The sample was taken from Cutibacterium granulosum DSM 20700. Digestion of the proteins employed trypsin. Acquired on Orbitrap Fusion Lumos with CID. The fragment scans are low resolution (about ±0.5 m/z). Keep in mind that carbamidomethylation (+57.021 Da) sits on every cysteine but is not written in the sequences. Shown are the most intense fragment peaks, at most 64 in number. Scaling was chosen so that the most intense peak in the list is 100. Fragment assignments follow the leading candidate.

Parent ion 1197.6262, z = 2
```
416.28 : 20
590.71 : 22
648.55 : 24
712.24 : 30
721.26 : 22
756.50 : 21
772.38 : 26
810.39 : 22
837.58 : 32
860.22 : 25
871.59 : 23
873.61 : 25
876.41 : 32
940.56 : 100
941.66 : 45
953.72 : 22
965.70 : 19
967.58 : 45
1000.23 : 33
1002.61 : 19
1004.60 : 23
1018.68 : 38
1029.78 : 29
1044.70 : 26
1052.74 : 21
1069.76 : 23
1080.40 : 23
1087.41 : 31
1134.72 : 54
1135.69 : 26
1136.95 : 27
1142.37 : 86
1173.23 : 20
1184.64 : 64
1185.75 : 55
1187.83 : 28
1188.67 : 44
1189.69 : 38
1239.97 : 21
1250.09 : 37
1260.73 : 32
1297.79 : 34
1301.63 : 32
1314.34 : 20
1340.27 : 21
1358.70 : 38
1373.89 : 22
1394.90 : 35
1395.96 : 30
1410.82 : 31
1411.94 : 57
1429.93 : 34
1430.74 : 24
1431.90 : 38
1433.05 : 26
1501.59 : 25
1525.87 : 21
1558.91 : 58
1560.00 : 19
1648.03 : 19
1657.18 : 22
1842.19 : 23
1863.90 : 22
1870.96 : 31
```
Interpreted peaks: {"416.28": "y4", "772.38": "y8", "940.56": "y10", "1184.64": "y12", "1297.79": "y13", "1410.82": "y14", "871.59": "b8", "1863.90": "b18", "1069.76": "y11 or a10", "1188.67": "p-H2O(2+)", "941.66": "y10 iso1", "1185.75": "y12 iso1"}
ID: ALMTDPELLLLDEPAAGLDLAGR
Estimated confidence: fairly high
Chemical formula: C105H176N26O35S | Share of listed intensity explained: 24% | Bonds covered: 8 of 22 | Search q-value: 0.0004 | Observed mass: 2393.238 Da | Order not shown by the fragments: A1-L8, D12-E13, P14-A15, A16-L18, L20-R23